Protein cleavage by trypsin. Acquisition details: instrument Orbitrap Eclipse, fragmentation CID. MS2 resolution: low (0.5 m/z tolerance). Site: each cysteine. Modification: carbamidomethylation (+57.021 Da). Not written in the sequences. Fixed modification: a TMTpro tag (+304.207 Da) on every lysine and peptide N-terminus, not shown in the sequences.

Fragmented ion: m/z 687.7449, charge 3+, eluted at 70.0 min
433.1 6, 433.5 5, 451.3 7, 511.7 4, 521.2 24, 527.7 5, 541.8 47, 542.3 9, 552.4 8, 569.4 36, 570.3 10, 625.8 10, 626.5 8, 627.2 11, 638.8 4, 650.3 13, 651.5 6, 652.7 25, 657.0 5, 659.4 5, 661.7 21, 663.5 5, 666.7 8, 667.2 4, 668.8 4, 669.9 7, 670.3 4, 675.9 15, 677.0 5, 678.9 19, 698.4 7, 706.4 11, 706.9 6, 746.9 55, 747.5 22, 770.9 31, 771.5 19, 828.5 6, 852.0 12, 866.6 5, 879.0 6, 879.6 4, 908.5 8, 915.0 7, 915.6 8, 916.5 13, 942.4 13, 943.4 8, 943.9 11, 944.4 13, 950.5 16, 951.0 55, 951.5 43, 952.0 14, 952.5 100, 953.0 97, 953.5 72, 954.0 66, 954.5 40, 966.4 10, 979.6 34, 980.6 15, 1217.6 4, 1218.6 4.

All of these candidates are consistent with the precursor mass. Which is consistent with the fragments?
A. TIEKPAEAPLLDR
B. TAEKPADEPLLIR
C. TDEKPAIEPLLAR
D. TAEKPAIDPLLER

Final answer: C, TDEKPAIEPLLAR.

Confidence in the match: almost certain
Annotated peaks: {"746.9": "b8++", "541.8": "b4++", "569.4": "y5", "979.6": "y9", "770.9": "y11++", "521.2": "b2", "980.6": "y9 isotope", "944.4": "b12++", "650.3": "b3", "852.0": "b10++", "706.4": "y10++", "625.8": "b6++", "570.3": "y5 isotope", "552.4": "y5-NH3", "908.5": "b11++", "698.4": "y6", "828.5": "y12++", "651.5": "b3 isotope"}